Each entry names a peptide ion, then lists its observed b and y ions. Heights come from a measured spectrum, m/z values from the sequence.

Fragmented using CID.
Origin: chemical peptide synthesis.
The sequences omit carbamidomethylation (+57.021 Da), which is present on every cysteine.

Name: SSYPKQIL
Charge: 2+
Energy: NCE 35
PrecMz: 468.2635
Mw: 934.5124
m_z: [175.071,245.186,299.700,338.135,346.174,373.245,381.231,402.716,424.747,435.187,501.340,563.282,598.392,691.341,761.456,804.425]
intensity: [10,8,2,12,3,2,51,32,2,4,3,3,87,35,24,100]
ann: ["b2","y2","y5^2","b3","b6^2","y3","y6^2","b7^2","y7^2","b4","y4","b5","y5","b6","y6","b7"]

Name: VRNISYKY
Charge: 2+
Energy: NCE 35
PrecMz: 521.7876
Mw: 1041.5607
m_z: [182.081,310.176,370.220,431.251,473.239,483.304,560.271,570.336,733.399,787.398,861.494]
intensity: [7,11,2,11,4,12,3,23,100,2,20]
ann: ["y1","y2","b3","b7^2","y3","b4","y4","b5","b6","y6","b7"]

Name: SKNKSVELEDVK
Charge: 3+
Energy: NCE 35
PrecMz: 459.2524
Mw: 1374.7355
m_z: [147.113,216.134,229.640,246.181,273.156,302.171,322.690,330.177,361.208,366.692,387.211,416.227,443.753,490.251,508.275,523.790,545.304,565.788,580.812,603.335,615.322,644.373,732.377,773.415,831.446,886.499]
intensity: [4,5,3,56,2,6,21,3,10,3,20,6,13,18,6,6,6,100,4,35,5,13,30,7,1,1]
ann: ["y1","b2","b4^2","y2","b5^2","y5^2","b6^2","b3","y3","y6^2","b7^2","y7^2","b8^2","y4","b9^2","y9^2","b5","b10^2","y10^2","y5","b11^2","b6","y6","b7","y7","b8"]

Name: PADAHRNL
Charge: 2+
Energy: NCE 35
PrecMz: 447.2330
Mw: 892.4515
m_z: [132.102,169.097,246.145,270.156,284.124,305.675,324.664,355.161,363.188,381.686,398.707,402.246,492.220,539.305,610.342,648.321,725.369,762.364,796.406]
intensity: [3,29,6,6,59,15,9,50,82,74,65,47,24,79,53,15,100,9,21]
ann: ["y1","b2","y2","y4^2","b3","y5^2","b6^2","b4","y6^2","b7^2","y7^2","y3","b5","y4","y5","b6","y6","b7","y7"]

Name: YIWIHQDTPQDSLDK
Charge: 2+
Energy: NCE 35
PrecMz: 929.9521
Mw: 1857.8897
m_z: [262.140,277.155,375.224,462.256,463.234,573.767,576.318,577.283,642.297,698.839,705.341,713.377,791.878,802.394,841.436,848.420,856.899,903.442,956.462,1018.469,1057.510,1146.527,1282.621,1283.586,1396.670,1397.648,1484.680,1582.750,1597.765,1712.792]
intensity: [1,3,2,29,32,1,12,10,46,17,2,25,100,56,26,5,11,53,35,42,39,34,7,97,16,41,3,5,5,7]
ann: ["y2","b2","y3","y4","b3","y10^2","b4","y5","y11^2","y12^2","y6","b5","y13^2","y7","b6","y14^2","b14^2","y8","b7","y9","b8","y10","b10","y11","y12","b11","b12","y13","b13","b14"]

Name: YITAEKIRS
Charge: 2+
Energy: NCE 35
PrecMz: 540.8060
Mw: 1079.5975
m_z: [262.151,277.155,316.690,352.208,375.235,378.202,402.732,410.234,449.239,459.274,488.285,503.330,578.282,632.373,703.410,706.377,804.457,819.461,917.541]
intensity: [6,14,1,4,11,9,100,2,3,16,72,21,7,27,28,2,96,6,1]
ann: ["y2","b2","y5^2","y6^2","y3","b3","y7^2","b7^2","b4","y8^2","b8^2","y4","b5","y5","y6","b6","y7","b7","y8"]

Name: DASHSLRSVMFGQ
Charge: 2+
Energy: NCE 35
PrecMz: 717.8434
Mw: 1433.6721
m_z: [204.098,306.143,351.166,384.193,411.162,412.708,427.709,469.250,477.244,482.207,498.194,512.766,542.764,581.275,611.278,616.298,624.811,644.809,660.330,668.307,767.379,824.408,854.411,937.492,953.480,1024.524,1084.520,1161.583,1231.589,1248.615,1288.610]
intensity: [2,1,26,3,9,3,5,5,27,23,10,2,71,44,7,87,18,100,40,13,19,24,9,26,66,47,89,6,25,2,41]
ann: ["y2","b6^2","y3","b7^2","b4","y7^2","b8^2","y8^2","b9^2","y4","b5","y9^2","b10^2","y5","b6","b11^2","y11^2","b12^2","y12^2","y6","b7","y7","b8","y8","b9","y9","b10","y10","b11","y11","b12"]